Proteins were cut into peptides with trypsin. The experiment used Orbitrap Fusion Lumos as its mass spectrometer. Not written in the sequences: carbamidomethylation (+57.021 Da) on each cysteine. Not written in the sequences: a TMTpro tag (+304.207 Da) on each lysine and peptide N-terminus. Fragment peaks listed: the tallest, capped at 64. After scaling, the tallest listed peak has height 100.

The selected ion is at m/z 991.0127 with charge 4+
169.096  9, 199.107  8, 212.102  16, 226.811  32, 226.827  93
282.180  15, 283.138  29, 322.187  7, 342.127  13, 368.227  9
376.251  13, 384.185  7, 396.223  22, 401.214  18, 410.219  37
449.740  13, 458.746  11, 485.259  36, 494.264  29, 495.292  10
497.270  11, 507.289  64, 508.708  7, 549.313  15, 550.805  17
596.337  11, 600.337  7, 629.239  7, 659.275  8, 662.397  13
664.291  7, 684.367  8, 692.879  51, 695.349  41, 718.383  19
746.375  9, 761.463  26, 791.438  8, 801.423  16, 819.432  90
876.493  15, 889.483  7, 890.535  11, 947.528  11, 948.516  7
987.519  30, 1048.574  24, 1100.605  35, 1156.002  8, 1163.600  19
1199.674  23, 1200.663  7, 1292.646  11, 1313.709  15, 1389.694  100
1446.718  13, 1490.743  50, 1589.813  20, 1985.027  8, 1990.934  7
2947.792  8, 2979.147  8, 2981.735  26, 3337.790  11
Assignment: AMPNTPALVNAGM[Oxidation]TSVTPNALVTPEDTADVLNIFR
Confidence in the match: very strong, 99%
Calculated monoisotopic mass: 3960.0297 Da
Observed mass: 3960.022 Da
Peaks accounted for: 322.187 -> y2; 549.313 -> y4; 662.397 -> y5; 761.463 -> y6; 876.493 -> y7; 947.528 -> y8; 1048.574 -> y9; 1163.600 -> y10; 1292.646 -> y11; 1389.694 -> y12; 695.349 -> y12++; 1490.743 -> y13; 1589.813 -> y14; 1985.027 -> y18; 376.251 -> b1; 507.289 -> b2; 718.383 -> b4; 819.432 -> b5; 987.519 -> b7; 1100.605 -> b8; 1199.674 -> b9; 1313.709 -> b10; 801.423 -> b5-H2O; 791.438 -> a5; 169.096 -> int. PA; 199.107 -> int. TP; 212.102 -> int. PN; 282.180 -> int. PAL; 283.138 -> int. PNA; 342.127 -> int. PED; 384.185 -> int. NTPA; 396.223 -> int. PNAL; 495.292 -> int. PALVN; 596.337 -> int. PNALVT; 629.239 -> int. PEDTAD